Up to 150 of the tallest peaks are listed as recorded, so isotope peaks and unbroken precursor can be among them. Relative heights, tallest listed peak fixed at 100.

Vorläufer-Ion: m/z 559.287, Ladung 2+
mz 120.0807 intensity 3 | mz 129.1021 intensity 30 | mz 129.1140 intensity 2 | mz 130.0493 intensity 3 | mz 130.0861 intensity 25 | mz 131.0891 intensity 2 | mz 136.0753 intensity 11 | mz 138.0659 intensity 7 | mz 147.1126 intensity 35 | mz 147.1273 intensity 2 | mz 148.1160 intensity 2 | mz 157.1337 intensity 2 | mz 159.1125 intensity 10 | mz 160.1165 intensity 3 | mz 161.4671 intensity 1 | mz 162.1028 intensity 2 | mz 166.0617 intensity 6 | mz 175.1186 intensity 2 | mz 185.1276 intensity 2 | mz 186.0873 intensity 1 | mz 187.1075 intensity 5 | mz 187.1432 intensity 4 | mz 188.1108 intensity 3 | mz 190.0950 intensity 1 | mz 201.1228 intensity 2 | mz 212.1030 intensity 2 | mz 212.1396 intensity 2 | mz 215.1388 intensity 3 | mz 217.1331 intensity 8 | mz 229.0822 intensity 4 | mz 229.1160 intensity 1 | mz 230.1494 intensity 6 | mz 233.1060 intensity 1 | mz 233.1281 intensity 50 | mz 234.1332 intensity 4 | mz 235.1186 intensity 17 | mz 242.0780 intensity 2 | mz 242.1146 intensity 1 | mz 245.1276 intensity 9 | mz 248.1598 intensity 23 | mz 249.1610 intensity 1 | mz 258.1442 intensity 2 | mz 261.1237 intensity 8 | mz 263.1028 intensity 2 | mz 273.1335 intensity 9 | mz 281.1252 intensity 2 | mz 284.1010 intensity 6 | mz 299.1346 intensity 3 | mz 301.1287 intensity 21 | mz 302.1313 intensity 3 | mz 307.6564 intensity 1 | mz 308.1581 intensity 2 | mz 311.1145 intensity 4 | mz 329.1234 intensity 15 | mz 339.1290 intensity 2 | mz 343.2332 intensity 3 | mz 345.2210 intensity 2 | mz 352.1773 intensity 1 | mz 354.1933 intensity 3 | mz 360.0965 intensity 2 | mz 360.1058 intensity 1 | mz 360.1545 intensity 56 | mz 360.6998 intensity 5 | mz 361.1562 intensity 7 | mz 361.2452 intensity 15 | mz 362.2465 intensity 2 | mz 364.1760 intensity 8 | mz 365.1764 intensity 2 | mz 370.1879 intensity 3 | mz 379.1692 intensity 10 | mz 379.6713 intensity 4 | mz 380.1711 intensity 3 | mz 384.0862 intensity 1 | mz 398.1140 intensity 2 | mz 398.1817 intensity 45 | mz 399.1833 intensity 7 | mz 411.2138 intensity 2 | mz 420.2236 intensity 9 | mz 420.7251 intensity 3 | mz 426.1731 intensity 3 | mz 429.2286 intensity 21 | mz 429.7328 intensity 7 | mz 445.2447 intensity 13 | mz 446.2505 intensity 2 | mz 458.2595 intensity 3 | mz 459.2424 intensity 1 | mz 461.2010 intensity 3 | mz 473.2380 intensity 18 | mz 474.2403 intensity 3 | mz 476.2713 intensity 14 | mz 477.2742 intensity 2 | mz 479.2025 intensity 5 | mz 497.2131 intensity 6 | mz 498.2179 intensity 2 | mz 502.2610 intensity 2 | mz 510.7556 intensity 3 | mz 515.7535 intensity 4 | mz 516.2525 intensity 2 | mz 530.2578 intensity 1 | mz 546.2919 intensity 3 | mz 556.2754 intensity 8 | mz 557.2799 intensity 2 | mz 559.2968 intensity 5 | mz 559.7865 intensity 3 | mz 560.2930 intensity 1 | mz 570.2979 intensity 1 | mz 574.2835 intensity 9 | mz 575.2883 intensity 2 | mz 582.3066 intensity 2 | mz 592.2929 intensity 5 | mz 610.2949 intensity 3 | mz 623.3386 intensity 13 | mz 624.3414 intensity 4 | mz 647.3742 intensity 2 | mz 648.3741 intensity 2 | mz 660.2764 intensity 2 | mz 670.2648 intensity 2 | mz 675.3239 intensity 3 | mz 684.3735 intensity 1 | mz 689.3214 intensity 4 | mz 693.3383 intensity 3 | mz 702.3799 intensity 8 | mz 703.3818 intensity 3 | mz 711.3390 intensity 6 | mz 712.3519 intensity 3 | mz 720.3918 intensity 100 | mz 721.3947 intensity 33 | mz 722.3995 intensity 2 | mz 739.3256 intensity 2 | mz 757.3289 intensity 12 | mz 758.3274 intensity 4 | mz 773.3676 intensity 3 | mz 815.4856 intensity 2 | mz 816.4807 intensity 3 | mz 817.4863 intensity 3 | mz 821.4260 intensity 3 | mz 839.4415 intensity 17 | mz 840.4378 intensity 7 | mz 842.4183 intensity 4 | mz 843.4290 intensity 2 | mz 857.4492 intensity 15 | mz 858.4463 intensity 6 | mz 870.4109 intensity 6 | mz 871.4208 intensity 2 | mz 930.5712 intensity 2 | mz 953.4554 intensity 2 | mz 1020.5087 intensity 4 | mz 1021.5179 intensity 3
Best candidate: PYHPFDLTK (0.99)
Mods: none
Chemical formula: C54H76N12O14
Monoisotopic mass: 1116.5604 Da
Explained intensity: 77%
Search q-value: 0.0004
From protein: catalase (katA, Q1LBL8)
Taxon: Cupriavidus metallidurans
Specificity: one end was not made by the enzyme
Marked peaks: 147.1126 y1, 248.1598 y2, 361.2452 y3, 476.2713 y4, 623.3386 y5, 720.3918 y6, 360.6998 y6(2+), 857.4492 y7, 429.2286 y7(2+), 1020.5087 y8, 510.7556 y8(2+), 261.1237 b2, 398.1817 b3, 757.3289 b6, 379.1692 b6(2+), 870.4109 b7, 129.1021 y1-18, 130.0861 y1-17, 230.1494 y2-18, 343.2332 y3-18, 458.2595 y4-18, 459.2424 y4-17, 702.3799 y6-18, 839.4415 y7-18, 420.2236 y7-18(2+), 739.3256 b6-18, 953.4554 b8-18, 233.1281 a2, 370.1879 a3, 842.4183 a7, 187.1432 internal-LT-28, 201.1228 internal-DL-28, 215.1388 internal-LT, 217.1331 internal-PF-28, 229.1160 internal-DL, 235.1186 internal-HP, 245.1276 internal-PF, 263.1028 internal-FD, 273.1335 internal-YH-28, 301.1287 internal-YH, 360.1545 internal-PFD, 473.2380 internal-PFDL, 497.2131 internal-HPFD, 574.2835 internal-PFDLT, 120.0807 immonium F, 136.0753 immonium Y, 131.0891 y1-17 iso1, 148.1160 y1 iso1, 234.1332 a2 iso1, 249.1610 y2 iso1, 302.1313 internal-YH iso1, 361.1562 internal-PFD iso1, 362.2465 y3 iso1, 379.6713 b6(2+) iso1, 380.1711 b6(2+) iso2, 399.1833 b3 iso1, 420.7251 y7-18(2+) iso1, 429.7328 y7(2+) iso1, 474.2403 internal-PFDL iso1, 477.2742 y4 iso1, 498.2179 internal-HPFD iso1, 575.2883 internal-PFDLT iso1, 624.3414 y5 iso1, 703.3818 y6-18 iso1, 721.3947 y6 iso1, 722.3995 y6 iso2, 758.3274 b6 iso1, 840.4378 y7-18 iso1, 843.4290 a7 iso1, 858.4463 y7 iso1, 871.4208 b7 iso1, 1021.5179 y8 iso1

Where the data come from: The sample under study is from Cupriavidus metallidurans CH34. Sample conditions: medium: Tris-buffered mineral salt medium with sodium gluconate. Protease used: trypsin. The instrument was Orbitrap Exploris 480, and the fragmentation method was HCD.